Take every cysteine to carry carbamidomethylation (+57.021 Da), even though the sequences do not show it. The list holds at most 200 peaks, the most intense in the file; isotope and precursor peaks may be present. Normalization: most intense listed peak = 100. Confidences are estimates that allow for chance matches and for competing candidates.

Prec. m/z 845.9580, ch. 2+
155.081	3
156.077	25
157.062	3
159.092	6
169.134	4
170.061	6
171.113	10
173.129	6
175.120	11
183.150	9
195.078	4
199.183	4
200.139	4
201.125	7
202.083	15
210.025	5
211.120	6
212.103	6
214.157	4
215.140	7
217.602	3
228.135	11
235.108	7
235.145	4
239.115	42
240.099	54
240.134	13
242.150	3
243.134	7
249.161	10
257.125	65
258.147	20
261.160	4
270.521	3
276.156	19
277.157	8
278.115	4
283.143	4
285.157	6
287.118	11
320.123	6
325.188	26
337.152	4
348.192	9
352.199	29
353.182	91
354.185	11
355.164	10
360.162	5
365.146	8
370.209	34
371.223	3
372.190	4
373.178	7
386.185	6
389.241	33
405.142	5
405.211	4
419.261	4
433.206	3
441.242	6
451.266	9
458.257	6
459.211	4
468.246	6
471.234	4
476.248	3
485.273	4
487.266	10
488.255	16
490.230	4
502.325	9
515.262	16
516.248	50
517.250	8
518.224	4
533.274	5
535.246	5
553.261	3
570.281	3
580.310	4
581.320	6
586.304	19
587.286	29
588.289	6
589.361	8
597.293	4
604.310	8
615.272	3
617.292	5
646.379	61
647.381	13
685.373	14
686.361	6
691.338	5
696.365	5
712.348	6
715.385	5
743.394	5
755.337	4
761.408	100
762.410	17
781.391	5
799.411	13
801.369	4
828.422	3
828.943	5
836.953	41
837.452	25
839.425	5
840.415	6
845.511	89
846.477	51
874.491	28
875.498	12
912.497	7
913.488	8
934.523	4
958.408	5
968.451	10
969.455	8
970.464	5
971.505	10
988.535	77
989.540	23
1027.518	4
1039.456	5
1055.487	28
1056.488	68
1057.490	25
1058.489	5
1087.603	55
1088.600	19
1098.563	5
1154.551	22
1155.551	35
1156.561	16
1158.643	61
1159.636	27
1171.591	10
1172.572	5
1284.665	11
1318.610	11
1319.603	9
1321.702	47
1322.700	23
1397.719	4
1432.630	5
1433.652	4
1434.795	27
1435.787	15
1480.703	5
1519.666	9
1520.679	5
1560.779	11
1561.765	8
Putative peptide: QQLYAVNLN(+0.98)GSIIEK
Assignment confidence: near certain
Modified residues: deamidation on N9
Molecular formula: C75H123N19O25
Theoretical neutral mass: 1689.8938 Da
Precursor error: +4.5 ppm
Explained intensity: 62%
Bond coverage: 12 of 14
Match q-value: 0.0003
Order not shown by the fragments: E14-K15
Matched peaks: y2 at 276.156, y3 at 389.241, y4 at 502.325, y5 at 589.361, y6 at 646.379, y7 at 761.408, y8 at 874.491, y9 at 988.535, y10 at 1087.603, y11 at 1158.643, y12 at 1321.702, y13 at 1434.795, b2 at 257.125, b3 at 370.209, b4 at 533.274, b5 at 604.310, y2-H2O at 258.147, y7-H2O at 743.394, y9-NH3 at 971.505, b2-H2O at 239.115, b2-NH3 at 240.099, b3-H2O at 352.199, b3-NH3 at 353.182, b4-H2O at 515.262, b4-NH3 at 516.248, b5-H2O at 586.304, b5-NH3 at 587.286, b6-H2O at 685.373, b7-H2O at 799.411, b8-H2O at 912.497, b8-NH3 at 913.488, b9-H2O at 1027.518, b11-NH3 at 1172.572, b12-H2O at 1284.665, precursor-H2O++ at 836.953, AV internal at 171.113, SI-CO internal at 173.129, NL-CO internal at 200.139, SI internal at 201.125, QL-CO internal at 214.157, IE-CO internal at 215.140, NL internal at 228.135, YA internal at 235.108, QL internal at 242.150, IE internal at 243.134, LY-CO internal at 249.161, LY internal at 277.157, AVN internal at 285.157, LYA internal at 348.192, QLYA internal at 476.248, b3-NH3 13C at 354.185, b4-NH3 13C at 517.250, b5-NH3 13C at 588.289, y6 13C at 647.381, y7 13C at 762.410, precursor-H2O++ 13C at 837.452, y8 13C at 875.498, y9 13C at 989.540, y10 13C at 1088.600, y11 13C at 1159.636, y12 13C at 1322.700, y13 13C at 1435.787

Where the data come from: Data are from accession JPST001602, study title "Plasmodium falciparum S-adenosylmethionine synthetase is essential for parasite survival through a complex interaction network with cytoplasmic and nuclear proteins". Sample details: organism: Plasmodium falciparum; strain: NF54; extract: streptavidin pull-down of biotinylated proteins; method: nanoLC-MS/MS Orbitrap Exploris 480 DDA positive mode. Digestion enzyme: trypsin. Ions fragmented via HCD.